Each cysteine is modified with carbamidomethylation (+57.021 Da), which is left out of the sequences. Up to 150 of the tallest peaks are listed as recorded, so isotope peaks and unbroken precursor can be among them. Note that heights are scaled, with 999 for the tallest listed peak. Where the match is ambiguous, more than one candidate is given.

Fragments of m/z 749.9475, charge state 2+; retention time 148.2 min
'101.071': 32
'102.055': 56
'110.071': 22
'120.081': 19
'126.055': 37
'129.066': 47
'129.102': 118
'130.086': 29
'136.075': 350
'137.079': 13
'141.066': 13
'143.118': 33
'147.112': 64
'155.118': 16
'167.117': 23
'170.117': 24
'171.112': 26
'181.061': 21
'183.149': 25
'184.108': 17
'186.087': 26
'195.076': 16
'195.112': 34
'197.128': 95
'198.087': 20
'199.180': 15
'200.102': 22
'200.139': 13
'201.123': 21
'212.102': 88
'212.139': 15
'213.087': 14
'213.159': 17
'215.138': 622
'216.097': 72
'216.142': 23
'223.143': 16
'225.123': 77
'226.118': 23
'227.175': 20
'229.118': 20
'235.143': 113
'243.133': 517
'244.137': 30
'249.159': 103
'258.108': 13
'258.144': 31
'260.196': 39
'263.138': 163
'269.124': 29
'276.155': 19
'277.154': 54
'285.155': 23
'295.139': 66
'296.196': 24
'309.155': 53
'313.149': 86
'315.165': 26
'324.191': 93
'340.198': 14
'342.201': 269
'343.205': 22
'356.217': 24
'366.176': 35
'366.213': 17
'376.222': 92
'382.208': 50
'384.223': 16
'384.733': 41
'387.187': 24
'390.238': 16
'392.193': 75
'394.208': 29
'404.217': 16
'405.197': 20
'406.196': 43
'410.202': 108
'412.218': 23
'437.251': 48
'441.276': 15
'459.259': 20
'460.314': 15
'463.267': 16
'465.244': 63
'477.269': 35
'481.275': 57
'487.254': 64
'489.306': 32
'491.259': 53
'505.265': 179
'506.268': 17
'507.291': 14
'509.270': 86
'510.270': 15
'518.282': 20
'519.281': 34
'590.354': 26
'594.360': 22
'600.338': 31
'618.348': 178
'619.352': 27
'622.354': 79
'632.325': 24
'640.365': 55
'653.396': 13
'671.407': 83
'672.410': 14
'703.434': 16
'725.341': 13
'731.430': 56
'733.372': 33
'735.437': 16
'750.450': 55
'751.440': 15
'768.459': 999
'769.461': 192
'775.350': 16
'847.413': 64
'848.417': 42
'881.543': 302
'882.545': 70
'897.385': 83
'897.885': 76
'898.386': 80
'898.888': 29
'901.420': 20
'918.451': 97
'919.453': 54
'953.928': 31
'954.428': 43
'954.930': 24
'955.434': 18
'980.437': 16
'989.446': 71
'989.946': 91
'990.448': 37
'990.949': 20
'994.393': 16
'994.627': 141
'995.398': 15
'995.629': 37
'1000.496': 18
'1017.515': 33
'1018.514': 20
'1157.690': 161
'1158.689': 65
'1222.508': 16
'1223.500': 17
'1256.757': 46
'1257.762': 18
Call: EIVYIIPPNTVLK [99%]
PTMs: none; Precursor mass error: -0.1 ppm; Bond coverage: 9 of 12; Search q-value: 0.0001; Residues whose order the peaks leave open: E1-I2, P8-N9, T10-V11
What each peak is:
  102.055 a(1)
  129.102 y(1)-H2O
  130.086 y(1)-NH3
  136.075 imm(Y)
  137.079 imm(Y) isotope
  147.112 y(1)
  167.117 int PP-CO
  184.108 int PN-CO
  195.112 int PP
  198.087 int NT-H2O
  199.180 int II-CO
  201.123 int TV
  212.102 int PN
  213.159 int IV
  215.138 a(2)
  216.097 int NT
  216.142 a(2) isotope
  225.123 b(2)-H2O
  227.175 int II
  235.143 int VY-CO
  243.133 b(2)
  244.137 b(2) isotope
  249.159 int YI-CO
  260.196 y(2)
  263.138 int VY
  277.154 int YI
  295.139 int PNT-H2O
  309.155 int PPN
  313.149 int PNT
  315.165 int NTV
  324.191 b(3)-H2O
  342.201 b(3)
  343.205 b(3) isotope
  376.222 y(7)-NH3++
  384.733 y(7)++
  390.238 int YII
  410.202 int PPNT
  412.218 int PNTV
  441.276 y(8)++
  460.314 y(4)
  477.269 a(4)
  487.254 b(4)-H2O
  489.306 y(9)-NH3++
  505.265 b(4)
  506.268 b(4) isotope
  509.270 int PPNTV
  510.270 int PPNTV isotope
  590.354 a(5)
  600.338 b(5)-H2O
  618.348 b(5)
  619.352 b(5) isotope
  622.354 int PPNTVL
  653.396 y(6)-H2O
  671.407 y(6)
  672.410 y(6) isotope
  703.434 a(6)
  731.430 b(6)
  768.459 y(7)
  769.461 y(7) isotope
  881.543 y(8)
  882.545 y(8) isotope
  994.627 y(9)
  995.629 y(9) isotope
  1157.690 y(10)
  1158.689 y(10) isotope
  1256.757 y(11)
  1257.762 y(11) isotope

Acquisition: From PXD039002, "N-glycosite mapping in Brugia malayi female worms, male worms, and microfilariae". The sample was obtained from Brugia malayi. Conditions of this sample: material: whole worms; time: adult male; treatment: PNGase F deglycosylation in 18O water; extract: total tryptic peptides (no enrichment). Proteolytic enzyme: trypsin. Instrument | Q Exactive.